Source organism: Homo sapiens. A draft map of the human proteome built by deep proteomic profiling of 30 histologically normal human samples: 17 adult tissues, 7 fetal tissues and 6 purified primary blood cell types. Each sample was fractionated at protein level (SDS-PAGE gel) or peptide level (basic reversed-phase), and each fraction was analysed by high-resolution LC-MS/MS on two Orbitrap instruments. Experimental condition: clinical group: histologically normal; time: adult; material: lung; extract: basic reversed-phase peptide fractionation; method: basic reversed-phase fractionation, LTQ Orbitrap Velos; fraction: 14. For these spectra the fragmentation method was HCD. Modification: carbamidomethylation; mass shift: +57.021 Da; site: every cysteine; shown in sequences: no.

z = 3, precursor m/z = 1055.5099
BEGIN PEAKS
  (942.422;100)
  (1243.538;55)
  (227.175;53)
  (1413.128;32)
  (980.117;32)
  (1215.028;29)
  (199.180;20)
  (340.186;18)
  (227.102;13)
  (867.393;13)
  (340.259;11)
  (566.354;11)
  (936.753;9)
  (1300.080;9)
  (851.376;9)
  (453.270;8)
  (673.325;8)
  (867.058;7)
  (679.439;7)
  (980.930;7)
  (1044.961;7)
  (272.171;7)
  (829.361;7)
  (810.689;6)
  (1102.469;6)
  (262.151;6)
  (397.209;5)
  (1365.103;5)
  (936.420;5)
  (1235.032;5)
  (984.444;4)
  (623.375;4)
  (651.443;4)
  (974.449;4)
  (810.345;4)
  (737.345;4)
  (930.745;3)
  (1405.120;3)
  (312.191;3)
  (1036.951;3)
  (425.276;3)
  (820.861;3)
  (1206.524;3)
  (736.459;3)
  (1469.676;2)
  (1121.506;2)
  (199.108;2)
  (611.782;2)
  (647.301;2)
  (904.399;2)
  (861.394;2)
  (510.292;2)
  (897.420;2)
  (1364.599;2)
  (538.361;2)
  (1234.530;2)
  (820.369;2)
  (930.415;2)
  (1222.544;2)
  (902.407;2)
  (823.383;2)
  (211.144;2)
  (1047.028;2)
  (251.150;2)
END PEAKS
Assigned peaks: 262.151: y2 +SR; 673.325: y6; 897.420: y8 +SH; 984.444: y9 +S; 1121.506: y10 +H; 1222.544: y11 +T; 611.782: y11++; 647.301: y12++ +A; 820.369: y15++ +SCV; 980.930: y18++ +GTY; 1044.961: y19++ +Q; 1102.469: y20++ +D; 1215.028: y22++ +PQ; 1243.538: y23++ +G; 1300.080: y24++ +I; 1364.599: y25++ +E; 1413.128: y26++ +P; 942.422: y26+++; 1469.676: y27++ +L; 980.117: y27+++; 227.175: b2 +LI; 340.259: b3 +L; 566.354: b5 +PE; 679.439: b6 +I; 736.459: b7 +G; 1206.524: y22-NH3++; 1234.530: y23-H2O++; 1235.032: y23-NH3++; 199.180: a2; 538.361: a5; 651.443: a6; 199.108: int(PE-CO); 211.144: int(LP); 227.102: int(PE); 340.186: int(LPE); 397.209: int(PEIG); 453.270: int(ILPE); 1365.103: y25++ iso1
Best candidate: LILPEIGPQDQGTYSCVATHSSHGPQESR [confident, 99%]
Calculated mass: 3163.4993 Da
Mass error: +2.7 ppm
Explained intensity: 81%
Protein: Advanced glycosylation end product-specific receptor (AGER, Q15109)
Protein positions: 286-314
Neutral mass: 3163.508 Da
Order taken from the database: P8-Q9, G12-Y14, S15-V17, S22-H23, G24-E27, S28-R29